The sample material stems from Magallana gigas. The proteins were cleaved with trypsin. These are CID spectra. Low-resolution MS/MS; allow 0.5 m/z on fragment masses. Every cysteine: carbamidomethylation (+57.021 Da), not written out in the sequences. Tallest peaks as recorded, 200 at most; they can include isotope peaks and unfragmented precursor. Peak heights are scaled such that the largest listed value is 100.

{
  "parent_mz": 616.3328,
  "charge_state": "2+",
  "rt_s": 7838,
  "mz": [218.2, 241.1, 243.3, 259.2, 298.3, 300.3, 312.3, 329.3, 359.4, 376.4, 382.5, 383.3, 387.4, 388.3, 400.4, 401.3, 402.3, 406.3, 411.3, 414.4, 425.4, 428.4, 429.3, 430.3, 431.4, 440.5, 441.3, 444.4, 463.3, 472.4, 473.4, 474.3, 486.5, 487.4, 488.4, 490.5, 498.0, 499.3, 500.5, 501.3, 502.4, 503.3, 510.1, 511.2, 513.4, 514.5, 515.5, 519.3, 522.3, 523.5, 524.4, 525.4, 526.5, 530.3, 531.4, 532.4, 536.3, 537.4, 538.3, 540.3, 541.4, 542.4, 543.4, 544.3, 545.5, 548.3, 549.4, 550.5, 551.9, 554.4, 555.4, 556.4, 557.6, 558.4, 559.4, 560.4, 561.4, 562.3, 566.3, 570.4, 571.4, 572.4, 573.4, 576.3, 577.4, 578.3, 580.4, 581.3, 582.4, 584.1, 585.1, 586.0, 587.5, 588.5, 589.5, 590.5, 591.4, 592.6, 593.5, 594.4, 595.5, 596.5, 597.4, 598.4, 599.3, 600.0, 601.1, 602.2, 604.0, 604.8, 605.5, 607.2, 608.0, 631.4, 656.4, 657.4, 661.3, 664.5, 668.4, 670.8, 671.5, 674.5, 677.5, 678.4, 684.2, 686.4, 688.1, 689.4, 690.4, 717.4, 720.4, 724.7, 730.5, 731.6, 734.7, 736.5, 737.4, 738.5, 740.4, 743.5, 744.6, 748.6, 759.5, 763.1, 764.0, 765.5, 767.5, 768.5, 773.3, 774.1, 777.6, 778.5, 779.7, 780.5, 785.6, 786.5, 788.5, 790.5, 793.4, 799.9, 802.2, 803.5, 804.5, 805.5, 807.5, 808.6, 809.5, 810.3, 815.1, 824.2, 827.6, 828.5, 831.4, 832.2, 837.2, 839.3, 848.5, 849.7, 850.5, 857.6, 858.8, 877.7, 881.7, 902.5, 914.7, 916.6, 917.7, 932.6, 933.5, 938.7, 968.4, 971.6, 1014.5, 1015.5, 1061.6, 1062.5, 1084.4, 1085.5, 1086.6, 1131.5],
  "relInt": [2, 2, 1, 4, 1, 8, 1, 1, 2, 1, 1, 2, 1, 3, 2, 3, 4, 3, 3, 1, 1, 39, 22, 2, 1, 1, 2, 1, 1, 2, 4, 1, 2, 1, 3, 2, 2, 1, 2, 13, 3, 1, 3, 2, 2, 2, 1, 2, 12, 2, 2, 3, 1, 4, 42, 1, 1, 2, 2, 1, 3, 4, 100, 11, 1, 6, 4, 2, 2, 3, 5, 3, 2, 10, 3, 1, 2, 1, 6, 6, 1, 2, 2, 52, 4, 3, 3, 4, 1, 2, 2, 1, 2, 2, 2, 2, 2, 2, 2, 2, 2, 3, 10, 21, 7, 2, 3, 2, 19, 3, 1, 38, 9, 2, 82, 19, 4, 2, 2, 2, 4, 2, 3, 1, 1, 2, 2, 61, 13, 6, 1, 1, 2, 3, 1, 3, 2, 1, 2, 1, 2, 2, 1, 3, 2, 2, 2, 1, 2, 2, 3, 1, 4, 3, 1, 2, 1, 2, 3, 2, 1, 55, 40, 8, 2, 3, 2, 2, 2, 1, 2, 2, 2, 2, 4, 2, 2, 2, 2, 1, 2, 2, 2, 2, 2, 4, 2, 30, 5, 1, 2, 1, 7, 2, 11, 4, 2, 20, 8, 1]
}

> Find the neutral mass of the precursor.
Taking the proton mass 1.00728 off the m/z and then multiplying by 2 gives 1230.651 Da.

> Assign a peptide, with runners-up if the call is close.
GIEEFIDPLAK
Confidence: 0.99

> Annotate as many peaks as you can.
218.2 is y2, 300.3 is b3, 401.3 is a4, 428.4 is y4, 429.3 is b4, 430.3 is b4+i, 522.3 is y9-18^2, 525.4 is y5-18, 526.5 is y5-18+i, 531.4 is y9^2, 543.4 is y5, 544.3 is y5+i, 558.4 is b5-18, 559.4 is b5-18+i, 576.3 is b5, 577.4 is b5+i, 607.2 is parent-18^2, 656.4 is y6, 657.4 is y6+i, 689.4 is b6, 690.4 is b6+i, 803.5 is y7, 932.6 is y8, 933.5 is y8+i, 1014.5 is b9, 1015.5 is b9+i, 1061.6 is y9, 1062.5 is y9+i, 1085.5 is b10, 1086.6 is b10+i